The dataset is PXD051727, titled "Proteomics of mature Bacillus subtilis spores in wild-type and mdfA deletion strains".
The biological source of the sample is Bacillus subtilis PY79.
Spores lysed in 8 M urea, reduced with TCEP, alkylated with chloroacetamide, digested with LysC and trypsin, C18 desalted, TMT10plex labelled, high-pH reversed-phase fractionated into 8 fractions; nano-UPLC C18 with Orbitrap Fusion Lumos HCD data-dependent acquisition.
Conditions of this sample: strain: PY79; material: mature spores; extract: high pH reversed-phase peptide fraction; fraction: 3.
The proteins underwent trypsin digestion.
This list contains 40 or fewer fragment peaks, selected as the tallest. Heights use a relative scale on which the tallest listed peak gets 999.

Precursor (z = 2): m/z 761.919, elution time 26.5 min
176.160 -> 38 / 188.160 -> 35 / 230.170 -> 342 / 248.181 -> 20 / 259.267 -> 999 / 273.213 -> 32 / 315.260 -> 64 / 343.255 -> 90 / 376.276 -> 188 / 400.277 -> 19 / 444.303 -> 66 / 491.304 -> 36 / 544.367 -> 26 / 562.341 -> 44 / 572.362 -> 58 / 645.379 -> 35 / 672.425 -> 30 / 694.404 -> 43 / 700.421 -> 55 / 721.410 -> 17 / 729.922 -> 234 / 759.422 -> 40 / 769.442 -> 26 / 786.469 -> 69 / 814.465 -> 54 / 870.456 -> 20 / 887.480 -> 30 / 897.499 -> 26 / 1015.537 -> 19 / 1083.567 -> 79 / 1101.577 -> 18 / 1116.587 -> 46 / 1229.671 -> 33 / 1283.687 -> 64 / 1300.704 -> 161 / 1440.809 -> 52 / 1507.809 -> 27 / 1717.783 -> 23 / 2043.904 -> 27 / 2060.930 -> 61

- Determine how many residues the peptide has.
  The peptide has 9 residues.

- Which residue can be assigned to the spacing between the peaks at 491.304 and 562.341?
  Observed 71.037, residue mass 71.037, matched to alanine (A).

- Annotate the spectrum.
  {"376.276": "y1", "491.304": "y2", "562.341": "y3", "343.255": "b1", "444.303": "b2", "572.362": "b3", "700.421": "b4", "814.465": "b5", "645.379": "y4-CH4SO", "759.422": "y5-CH4SO", "887.480": "y6-CH4SO", "1015.537": "y7-CH4SO", "1116.587": "y8-CH4SO", "897.499": "b6-CH4SO", "1083.567": "b8-CH4SO", "315.260": "a1", "544.367": "a3", "672.425": "a4", "786.469": "a5", "729.922": "precursor-CH4SO++", "230.170": "tag ion"}

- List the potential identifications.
    (tmt)-LTQQNM(ox)ADK(tmt)	high, 99%

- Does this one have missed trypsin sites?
  Count: 0.

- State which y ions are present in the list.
  y1, y2 and y3.

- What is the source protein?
  Uncharacterized HTH-type transcriptional regulator YqaE (yqaE, P45902), residues 15 to 23.

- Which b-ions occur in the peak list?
  b1, b2, b3, b4 and b5.